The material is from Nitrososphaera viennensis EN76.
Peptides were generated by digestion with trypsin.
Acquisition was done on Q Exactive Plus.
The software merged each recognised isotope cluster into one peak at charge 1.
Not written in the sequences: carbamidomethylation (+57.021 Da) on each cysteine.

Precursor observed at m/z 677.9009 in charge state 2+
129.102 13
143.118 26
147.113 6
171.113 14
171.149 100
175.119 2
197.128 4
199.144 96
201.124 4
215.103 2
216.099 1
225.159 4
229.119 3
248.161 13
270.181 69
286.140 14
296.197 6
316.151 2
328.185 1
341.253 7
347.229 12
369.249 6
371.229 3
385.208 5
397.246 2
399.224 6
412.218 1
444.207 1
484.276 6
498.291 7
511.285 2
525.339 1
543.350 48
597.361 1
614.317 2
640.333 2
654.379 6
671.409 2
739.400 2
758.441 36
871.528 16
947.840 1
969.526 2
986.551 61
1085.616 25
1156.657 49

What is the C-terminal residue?
Lysine [K].

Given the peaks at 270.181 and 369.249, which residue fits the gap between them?
gap=99.068; residue=valine (V); residue mass=99.068

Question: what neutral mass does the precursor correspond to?
The value is 1353.787 Da, the product of (m/z − 1.00728) and 2.

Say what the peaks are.
y1-18 129.102
internal-VA-28 143.118
y1 147.113
internal-VA 171.113
a2 171.149
internal-PV 197.128
b2 199.144
internal-IS 201.124
internal-VD 215.103
internal-SQ 216.099
internal-DI 229.119
y2 248.161
b3 270.181
internal-AVD 286.140
internal-PVV 296.197
internal-DIS 316.151
internal-VDI 328.185
a4 341.253
y3 347.229
b4 369.249
internal-VAVD 385.208
internal-PVVT 397.246
internal-AVDI 399.224
internal-SQPV 412.218
internal-DISQ 444.207
b5 484.276
y5-18 525.339
y5 543.350
b6 597.361
y6-17 654.379
y6 671.409
y7 758.441
y8 871.528
y9-17 969.526
y9 986.551
y10 1085.616
y11 1156.657

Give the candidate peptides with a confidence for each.
VVAVDISQPVVTK
Probability correct: 99%
Next best: none

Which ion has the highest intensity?
The identity of the m/z 171.149 peak is a2: the first 2 residues (VV), charge 1+, minus CO.

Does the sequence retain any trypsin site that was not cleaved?
It has none.

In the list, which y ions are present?
y1, y2, y3, y5, y6, y7, y8, y9, y10 and y11.

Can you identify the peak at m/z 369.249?
The ion at m/z 369.249 is b4, corresponding to the first 4 residues (VVAV), charge 1+.